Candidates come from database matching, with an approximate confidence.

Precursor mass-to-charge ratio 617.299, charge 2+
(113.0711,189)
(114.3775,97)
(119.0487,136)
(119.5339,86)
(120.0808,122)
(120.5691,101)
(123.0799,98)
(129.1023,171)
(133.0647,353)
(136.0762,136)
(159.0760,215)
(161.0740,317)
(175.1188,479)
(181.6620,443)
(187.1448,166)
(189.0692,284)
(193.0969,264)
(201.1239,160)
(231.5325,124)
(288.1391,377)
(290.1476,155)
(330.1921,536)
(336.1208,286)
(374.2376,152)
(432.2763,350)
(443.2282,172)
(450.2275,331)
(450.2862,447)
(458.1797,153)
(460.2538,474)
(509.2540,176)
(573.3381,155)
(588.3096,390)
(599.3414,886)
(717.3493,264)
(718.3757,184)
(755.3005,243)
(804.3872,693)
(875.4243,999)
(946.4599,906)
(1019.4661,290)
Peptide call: GMVAASEQPTSR (0.99)
Chemical formula: C49H84N16O19S; Monoisotopic mass: 1232.5819 Da; Intensity explained: 44%; Bonds covered: 8 of 11; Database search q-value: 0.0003; Taxon: Mycobacterium tuberculosis; Observed mass: 1232.583 Da; Residues whose order the peaks leave open: G1-M2, P9-S11
Fragment matches:
- int(AS), 159.08
- a(2), 161.07
- y(1), 175.12
- b(2), 189.07
- b(3), 288.14
- y(4)-NH3, 443.23
- y(4), 460.25
- y(5), 588.31
- y(6), 717.35
- y(7), 804.39
- y(8), 875.42
- y(9), 946.46

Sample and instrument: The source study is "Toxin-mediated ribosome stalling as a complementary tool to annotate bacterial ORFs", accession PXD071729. The analysed material came from Mycobacterium tuberculosis H37Rv. Protease for the digest: trypsin. The instrument was Orbitrap Eclipse.